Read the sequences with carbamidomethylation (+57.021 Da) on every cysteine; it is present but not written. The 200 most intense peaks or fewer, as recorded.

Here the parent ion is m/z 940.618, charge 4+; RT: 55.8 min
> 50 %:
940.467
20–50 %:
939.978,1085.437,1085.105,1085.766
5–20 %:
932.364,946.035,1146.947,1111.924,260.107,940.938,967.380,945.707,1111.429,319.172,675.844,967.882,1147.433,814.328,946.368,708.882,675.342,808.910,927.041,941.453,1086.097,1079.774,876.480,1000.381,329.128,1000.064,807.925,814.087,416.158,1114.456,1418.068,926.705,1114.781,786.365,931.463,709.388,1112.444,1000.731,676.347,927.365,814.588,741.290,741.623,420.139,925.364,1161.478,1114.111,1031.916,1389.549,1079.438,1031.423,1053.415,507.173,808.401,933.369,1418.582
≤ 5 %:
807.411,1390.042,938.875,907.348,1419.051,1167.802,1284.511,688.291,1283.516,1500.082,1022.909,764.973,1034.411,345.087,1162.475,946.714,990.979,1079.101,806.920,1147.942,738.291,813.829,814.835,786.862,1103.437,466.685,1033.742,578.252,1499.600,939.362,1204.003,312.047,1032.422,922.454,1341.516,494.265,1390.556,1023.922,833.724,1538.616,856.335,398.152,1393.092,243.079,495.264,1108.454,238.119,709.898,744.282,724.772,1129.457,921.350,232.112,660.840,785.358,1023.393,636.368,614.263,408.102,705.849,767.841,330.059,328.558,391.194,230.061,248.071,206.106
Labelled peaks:
mz,ion
319.172,y_3
578.252,y_6
738.291,y_7
932.364,y_9
466.685,y_9^2
724.772,y_14^2
938.875,y_18^2
967.380,y_19^2
1031.423,y_20^2
1111.429,y_21^2
741.290,y_21^3
1146.947,y_22^2
764.973,y_22^3
1283.516,y_24^2
1389.549,y_26^2
926.705,y_26^3
1418.068,y_27^2
945.707,y_27^3
1499.600,y_28^2
1000.064,y_28^3
1033.742,y_29^3
1085.105,y_31^3
1114.111,y_32^3
260.107,b_2
420.139,b_3
507.173,b_4
925.364,b_8
1538.616,b_14
1022.909,y_20-17^2
744.282,b_7-18
907.348,b_8-18
232.112,a_2
230.061,int CS-18
248.071,int CS
408.102,int CCS
741.623,y_21^3 iso1
927.041,y_26^3 iso1
933.369,y_9 iso1
946.035,y_27^3 iso1
946.368,y_27^3 iso2
967.882,y_19^2 iso1
1031.916,y_20^2 iso1
1032.422,y_20^2 iso2
1085.437,y_31^3 iso1
1085.766,y_31^3 iso2
1086.097,y_31^3 iso3
1111.924,y_21^2 iso1
1390.042,y_26^2 iso1
1418.582,y_27^2 iso1
Peptide: VCCSPGTYGPDCLACQGGSQRPCSGN(deam)GHCSGDGSR
Conf.: probable, 85%
Not ruled out: VCCSPGTYGPDCLACQGGSQ(deam)RPCSGNGHCSGDGSR [outside chance, 10%]
Cleavages seen: 18 of 34
Observed mass: 3758.443 Da

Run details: The specimen is from Homo sapiens. Conditions of this sample: run type: fraction series; material: cell lysate tryptic digest; method: 2D SCX-RP UHPLC-MS/MS, long gradients; fraction: SCX 50 mM salt step. Peptides were generated by digestion with trypsin. The fragments were produced by HCD.